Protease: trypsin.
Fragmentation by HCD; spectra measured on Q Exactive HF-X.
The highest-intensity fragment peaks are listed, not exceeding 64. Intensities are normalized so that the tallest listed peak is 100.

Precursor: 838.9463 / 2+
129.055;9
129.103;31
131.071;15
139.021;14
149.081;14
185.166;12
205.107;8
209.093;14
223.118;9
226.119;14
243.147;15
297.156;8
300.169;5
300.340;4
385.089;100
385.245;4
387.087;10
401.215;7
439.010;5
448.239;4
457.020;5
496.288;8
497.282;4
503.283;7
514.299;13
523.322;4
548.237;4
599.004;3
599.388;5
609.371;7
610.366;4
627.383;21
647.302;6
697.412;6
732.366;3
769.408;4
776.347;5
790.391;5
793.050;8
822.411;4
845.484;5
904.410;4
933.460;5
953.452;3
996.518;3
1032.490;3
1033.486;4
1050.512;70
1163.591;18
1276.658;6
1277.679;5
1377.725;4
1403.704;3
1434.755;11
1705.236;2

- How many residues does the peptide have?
  It has 15 residues.

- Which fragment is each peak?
  y4 = 503.283 | y7 +SAE = 790.391 | y8 +Y = 953.452 | y9 +P = 1050.512 | y10 +I = 1163.591 | y11 +I = 1276.658 | y12 +T = 1377.725 | y13 +G = 1434.755 | b2 +NK = 243.147 | b3 +G = 300.169 | b4 +T = 401.215 | b5 +I = 514.299 | b6 +I = 627.383 | y1-H2O = 129.103 | y9-H2O = 1032.490 | y9-NH3 = 1033.486 | b2-NH3 = 226.119 | b5-H2O = 496.288 | b6-H2O = 609.371 | b6-NH3 = 610.366 | a6 = 599.388 | internal GTII = 385.245 | internal PYSAE = 548.237 | internal PYSAEV = 647.302

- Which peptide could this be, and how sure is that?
  NKGTIIPYSAEVEQK
Assignment confidence: 0.99